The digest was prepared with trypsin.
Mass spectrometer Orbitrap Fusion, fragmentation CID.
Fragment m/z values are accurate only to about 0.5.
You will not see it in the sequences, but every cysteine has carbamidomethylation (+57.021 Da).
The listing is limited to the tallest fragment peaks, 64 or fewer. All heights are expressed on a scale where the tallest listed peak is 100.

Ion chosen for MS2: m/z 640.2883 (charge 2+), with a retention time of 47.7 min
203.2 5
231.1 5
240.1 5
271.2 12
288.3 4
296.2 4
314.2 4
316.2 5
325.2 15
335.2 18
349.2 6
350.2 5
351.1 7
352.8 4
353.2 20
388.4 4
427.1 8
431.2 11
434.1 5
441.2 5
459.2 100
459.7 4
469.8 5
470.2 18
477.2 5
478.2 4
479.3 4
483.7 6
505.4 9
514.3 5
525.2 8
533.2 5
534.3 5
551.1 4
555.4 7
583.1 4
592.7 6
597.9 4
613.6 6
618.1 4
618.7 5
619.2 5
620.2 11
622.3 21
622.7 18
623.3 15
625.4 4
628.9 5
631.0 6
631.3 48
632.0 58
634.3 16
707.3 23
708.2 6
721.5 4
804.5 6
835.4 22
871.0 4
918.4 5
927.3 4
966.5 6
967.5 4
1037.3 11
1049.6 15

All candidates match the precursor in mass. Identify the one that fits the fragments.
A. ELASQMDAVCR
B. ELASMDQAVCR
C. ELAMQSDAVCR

C, i.e. ELAMQSDAVCR.

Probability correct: 99%
Annotation: 335.2 [y2 +CR]; 434.1 [y3 +V]; 505.4 [y4 +A]; 620.2 [y5 +D]; 707.3 [y6 +S]; 835.4 [y7 +Q]; 966.5 [y8 +M]; 1037.3 [y9 +A]; 314.2 [b3 +ELA]; 296.2 [b3-H2O]; 427.1 [b4-H2O]; 555.4 [b5-H2O]; 631.3 [parent-H2O^2+]; 708.2 [y6 isotope]; 967.5 [y8 isotope]